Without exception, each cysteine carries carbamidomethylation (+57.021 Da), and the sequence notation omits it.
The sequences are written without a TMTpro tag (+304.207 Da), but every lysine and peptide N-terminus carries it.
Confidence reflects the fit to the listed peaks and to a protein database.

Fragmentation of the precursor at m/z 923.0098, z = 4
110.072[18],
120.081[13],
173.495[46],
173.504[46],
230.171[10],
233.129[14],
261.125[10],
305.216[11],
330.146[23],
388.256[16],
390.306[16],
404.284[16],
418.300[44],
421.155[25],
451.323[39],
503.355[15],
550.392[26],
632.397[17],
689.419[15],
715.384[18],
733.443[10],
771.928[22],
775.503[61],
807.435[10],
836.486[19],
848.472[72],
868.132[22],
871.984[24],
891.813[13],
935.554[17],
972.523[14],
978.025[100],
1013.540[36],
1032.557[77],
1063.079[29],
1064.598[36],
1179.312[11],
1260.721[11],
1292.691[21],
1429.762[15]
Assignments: H immonium = 110.072; F immonium = 120.081; intact tag = 305.216; y4++ = 388.256; a1 = 390.306; b1 = 418.300; y1 = 451.323; y2 = 550.392; b4 = 689.419; y10-H2O++ = 715.384; y4 = 775.503; b12++ = 807.435; b5 = 836.486; b6 = 935.554; b7 = 1064.598; b9 = 1260.721; b18-NH3++ = 1292.691; y10-H2O = 1429.762
Rank 1: LPSSFVEPVHSEPVKDEDALEPQVK (0.90)
Modified residues: only the fixed ones
Chemical formula: C148[13C]21H269N33[15N]6O51
Calculated monoisotopic mass: 3688.0181 Da
Mass error: -2.2 ppm
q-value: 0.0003
From protein: A-kinase anchor protein 1, mitochondrial (Akap1, O08715)
Taxon: Mus musculus
Measured neutral mass: 3688.010 Da
Further peaks fit a co-eluting peptide: VVETDPSPYCIVAPDTVIHCEGEPIKR (4+, m/z 923.24): b2 = 503.355; b3 = 632.397; b4 = 733.443; b5 = 848.472; b7 = 1032.557

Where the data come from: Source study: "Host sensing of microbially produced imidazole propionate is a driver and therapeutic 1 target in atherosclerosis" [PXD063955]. Source species: Mus musculus. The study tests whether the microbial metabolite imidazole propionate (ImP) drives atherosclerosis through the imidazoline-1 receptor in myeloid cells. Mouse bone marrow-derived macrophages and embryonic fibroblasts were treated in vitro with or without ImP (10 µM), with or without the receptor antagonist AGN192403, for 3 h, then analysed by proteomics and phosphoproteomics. Peptides were produced with trypsin as the protease. Run on Orbitrap Fusion, fragmented with HCD.